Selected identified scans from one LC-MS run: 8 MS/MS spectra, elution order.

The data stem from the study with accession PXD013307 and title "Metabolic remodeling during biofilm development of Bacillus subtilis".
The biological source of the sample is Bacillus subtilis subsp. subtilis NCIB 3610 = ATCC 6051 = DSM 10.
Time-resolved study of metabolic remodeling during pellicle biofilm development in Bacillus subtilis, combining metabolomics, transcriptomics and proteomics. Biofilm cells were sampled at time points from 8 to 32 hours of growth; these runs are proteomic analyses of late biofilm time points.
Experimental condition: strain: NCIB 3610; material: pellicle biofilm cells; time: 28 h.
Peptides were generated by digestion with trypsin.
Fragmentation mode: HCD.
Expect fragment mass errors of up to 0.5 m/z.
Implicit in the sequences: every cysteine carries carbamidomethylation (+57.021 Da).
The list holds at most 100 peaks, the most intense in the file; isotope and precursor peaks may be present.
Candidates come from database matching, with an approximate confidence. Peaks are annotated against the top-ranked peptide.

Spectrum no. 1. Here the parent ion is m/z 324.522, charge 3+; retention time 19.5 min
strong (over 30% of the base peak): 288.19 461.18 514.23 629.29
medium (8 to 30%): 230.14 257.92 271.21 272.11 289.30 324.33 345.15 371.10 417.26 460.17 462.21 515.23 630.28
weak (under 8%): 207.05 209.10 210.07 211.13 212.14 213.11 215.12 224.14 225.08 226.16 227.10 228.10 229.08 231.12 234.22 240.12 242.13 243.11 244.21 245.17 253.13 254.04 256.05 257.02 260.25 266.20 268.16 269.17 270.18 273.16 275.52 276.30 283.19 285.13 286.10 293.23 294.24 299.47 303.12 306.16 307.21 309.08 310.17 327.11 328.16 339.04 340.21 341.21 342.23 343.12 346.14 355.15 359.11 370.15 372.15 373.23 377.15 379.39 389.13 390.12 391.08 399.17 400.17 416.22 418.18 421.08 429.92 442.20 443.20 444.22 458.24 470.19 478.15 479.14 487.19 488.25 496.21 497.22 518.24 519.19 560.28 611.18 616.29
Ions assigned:
y2	288.19
y3	417.26
y4	514.23
y4++	257.92
y5	629.29
b2	215.12
b4	458.24
y2-NH3	271.21
y3 isotope	418.18
y4 isotope	515.23
y5 isotope	630.28
Possible sequences:
  LTKDPELR [99%]
Modified residues: none | Cleavages seen: 5 of 7 | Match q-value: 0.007

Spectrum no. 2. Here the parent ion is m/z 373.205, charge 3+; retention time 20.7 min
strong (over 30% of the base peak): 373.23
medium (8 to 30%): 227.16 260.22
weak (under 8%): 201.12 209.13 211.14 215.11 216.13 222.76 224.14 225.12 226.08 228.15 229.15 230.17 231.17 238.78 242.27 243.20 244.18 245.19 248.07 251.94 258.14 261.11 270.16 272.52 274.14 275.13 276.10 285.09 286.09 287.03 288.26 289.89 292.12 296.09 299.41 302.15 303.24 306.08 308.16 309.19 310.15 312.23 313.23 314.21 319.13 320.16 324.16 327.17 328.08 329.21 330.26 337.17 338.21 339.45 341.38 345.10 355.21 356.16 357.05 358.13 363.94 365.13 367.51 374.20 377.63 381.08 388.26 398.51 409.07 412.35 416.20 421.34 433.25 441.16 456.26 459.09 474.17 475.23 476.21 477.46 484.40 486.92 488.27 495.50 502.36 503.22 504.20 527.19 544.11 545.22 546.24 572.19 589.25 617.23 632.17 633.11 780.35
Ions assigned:
y2	248.07
y3	319.13
y4	433.25
y6++	355.21
y7	780.35
y9++	503.22
b2	201.12
b3	338.21
b4	409.07
b5	572.19
Possible sequences:
  LSHAYINATK [90%]
Modified residues: none | Cleavages seen: 8 of 9 | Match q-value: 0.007

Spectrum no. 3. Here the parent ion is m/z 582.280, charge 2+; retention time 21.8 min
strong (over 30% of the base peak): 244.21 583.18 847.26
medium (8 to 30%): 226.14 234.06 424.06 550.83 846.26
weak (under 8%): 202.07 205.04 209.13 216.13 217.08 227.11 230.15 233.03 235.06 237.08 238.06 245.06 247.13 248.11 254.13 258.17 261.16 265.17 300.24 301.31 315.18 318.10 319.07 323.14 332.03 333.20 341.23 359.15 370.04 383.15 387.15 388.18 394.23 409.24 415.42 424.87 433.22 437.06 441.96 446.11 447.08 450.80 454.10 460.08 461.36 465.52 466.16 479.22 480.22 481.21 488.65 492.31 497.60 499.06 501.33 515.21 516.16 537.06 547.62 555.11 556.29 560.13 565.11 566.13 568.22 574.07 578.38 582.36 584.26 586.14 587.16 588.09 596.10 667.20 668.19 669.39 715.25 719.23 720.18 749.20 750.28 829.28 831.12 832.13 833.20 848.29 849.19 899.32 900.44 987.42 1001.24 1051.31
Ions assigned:
y4	515.21
y7	846.26
y7++	424.06
b3	318.10
Possible sequences:
  IGM[+15.9949]PYAQPDR [90%]
Modified residues: oxidation on M3 | Cleavages seen: 2 of 9 | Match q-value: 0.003

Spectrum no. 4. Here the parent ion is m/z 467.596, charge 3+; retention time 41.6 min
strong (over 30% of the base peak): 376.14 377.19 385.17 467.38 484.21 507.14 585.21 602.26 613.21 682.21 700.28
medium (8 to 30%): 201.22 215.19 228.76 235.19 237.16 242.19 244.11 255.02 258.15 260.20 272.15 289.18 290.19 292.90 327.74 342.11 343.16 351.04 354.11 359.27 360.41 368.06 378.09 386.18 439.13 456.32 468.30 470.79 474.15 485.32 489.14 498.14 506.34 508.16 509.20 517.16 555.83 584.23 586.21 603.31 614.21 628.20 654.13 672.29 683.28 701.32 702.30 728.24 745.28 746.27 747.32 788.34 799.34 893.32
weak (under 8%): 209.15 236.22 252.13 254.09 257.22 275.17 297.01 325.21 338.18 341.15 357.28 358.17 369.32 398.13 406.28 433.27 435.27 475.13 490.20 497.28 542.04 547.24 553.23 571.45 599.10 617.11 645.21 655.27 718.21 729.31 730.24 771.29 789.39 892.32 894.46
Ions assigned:
y2	260.20
y3	359.27
y4	474.15
y5	602.26
y7	788.34
b2	272.15
b3	385.17
b4	484.21
b5	613.21
b6	700.28
b7	799.34
y3-H2O	341.15
y5-H2O	584.23
b2-H2O	254.09
b2-NH3	255.02
y6++ or b6++	351.04
y5-NH3 or a5	585.21
y4 isotope	475.13
b4 isotope	485.32
y5 isotope	603.31
b5 isotope	614.21
y7 isotope	789.39
Possible sequences:
  DRLVESVQDVLK [99%]
Modified residues: none | Cleavages seen: 9 of 11 | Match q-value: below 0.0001

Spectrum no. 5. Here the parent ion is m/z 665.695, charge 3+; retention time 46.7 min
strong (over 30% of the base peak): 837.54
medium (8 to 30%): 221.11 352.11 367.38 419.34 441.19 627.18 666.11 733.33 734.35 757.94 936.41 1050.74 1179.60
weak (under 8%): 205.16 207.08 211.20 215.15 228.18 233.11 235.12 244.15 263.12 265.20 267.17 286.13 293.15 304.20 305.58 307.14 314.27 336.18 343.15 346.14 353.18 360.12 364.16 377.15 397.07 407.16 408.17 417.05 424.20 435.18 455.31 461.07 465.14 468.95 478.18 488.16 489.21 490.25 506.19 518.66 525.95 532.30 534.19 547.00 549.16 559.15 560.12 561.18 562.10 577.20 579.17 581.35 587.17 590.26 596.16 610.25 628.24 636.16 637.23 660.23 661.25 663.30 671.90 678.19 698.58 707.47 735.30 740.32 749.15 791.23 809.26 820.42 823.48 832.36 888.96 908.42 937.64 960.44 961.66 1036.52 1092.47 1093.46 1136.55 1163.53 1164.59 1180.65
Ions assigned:
y6	733.33
y6++	367.38
y9	960.44
b6	627.18
b8	837.54
b8++	419.34
b9	936.41
b11	1092.47
b12	1163.53
b6 isotope	628.24
y6 isotope	734.35
Possible sequences:
  [-17.0265]-QSGQSRPLVVGAVPFDQVK [99%]
Modified residues: cyclisation to pyroglutamate on the N-terminus | Cleavages seen: 7 of 18 | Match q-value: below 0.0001

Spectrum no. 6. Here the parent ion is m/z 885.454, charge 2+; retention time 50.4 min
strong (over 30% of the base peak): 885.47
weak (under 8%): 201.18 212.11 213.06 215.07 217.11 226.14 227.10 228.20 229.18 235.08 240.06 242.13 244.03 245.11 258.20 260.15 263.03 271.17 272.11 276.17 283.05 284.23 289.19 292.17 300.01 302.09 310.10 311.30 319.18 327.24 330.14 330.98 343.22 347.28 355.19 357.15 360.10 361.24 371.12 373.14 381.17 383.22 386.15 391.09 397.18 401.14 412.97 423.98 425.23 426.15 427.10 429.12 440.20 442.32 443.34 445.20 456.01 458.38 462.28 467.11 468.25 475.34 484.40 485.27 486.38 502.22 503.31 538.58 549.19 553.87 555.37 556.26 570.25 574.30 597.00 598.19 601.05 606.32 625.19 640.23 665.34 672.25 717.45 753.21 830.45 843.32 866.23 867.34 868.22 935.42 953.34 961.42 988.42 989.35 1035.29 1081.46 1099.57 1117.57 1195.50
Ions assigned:
y2	260.15
y4	503.31
y6	717.45
y7	830.45
y9	988.42
y10	1117.57
b2	263.03
b3	426.15
y2-H2O	242.13
b7-NH3	866.23
a2	235.08
a5	625.19
y9 isotope	989.35
Possible sequences:
  DFYQVETGITLNEIK [90%]
Modified residues: none | Cleavages seen: 8 of 14 | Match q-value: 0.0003

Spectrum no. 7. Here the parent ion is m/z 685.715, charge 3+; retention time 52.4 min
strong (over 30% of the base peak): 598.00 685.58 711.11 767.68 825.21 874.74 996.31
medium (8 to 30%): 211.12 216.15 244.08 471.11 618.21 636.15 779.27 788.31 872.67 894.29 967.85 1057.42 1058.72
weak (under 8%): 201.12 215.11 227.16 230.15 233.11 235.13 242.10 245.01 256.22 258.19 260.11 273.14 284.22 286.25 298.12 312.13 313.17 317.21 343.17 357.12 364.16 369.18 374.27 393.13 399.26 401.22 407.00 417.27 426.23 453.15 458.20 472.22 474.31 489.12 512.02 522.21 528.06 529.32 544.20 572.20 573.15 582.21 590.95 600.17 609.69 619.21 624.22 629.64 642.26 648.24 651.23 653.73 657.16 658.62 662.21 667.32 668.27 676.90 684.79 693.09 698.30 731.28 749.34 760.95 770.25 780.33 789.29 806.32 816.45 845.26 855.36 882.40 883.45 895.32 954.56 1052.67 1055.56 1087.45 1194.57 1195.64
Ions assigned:
y2	260.11
y9	1087.45
y13++	767.68
y15++	872.67
b2	211.12
b3	312.13
b5	522.21
b8	855.36
a3	284.22
Possible sequences:
  IPTPIYIGIGNEYNHLLK [90%]
Modified residues: none | Cleavages seen: 6 of 17 | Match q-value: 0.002

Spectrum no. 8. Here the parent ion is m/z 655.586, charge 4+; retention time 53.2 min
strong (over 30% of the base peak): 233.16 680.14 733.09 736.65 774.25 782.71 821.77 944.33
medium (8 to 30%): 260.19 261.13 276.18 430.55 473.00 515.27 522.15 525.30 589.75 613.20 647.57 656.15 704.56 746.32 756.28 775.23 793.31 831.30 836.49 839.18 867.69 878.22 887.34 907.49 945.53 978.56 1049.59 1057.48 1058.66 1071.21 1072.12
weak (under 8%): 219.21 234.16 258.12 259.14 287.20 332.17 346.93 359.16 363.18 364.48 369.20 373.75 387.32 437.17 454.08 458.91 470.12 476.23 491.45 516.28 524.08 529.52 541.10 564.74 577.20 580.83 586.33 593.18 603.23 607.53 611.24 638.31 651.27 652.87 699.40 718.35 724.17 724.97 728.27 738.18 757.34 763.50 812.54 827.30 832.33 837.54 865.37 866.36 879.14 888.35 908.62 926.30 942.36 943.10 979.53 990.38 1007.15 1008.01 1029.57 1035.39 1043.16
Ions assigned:
y2	276.18
y3	363.18
y4	476.23
y5	613.20
y12++	680.14
y13++	736.65
y14++	793.31
y15++	821.77
y16++	878.22
y18++	1007.15
y20++	1071.21
b2	261.13
b3	332.17
b8	865.37
b9	978.56
a2	233.16
b8 isotope	866.36
b9 isotope	979.53
Possible sequences:
  FIAFGAEELGLLGSSHYVDHLSEK [99%]
Modified residues: none | Cleavages seen: 13 of 23 | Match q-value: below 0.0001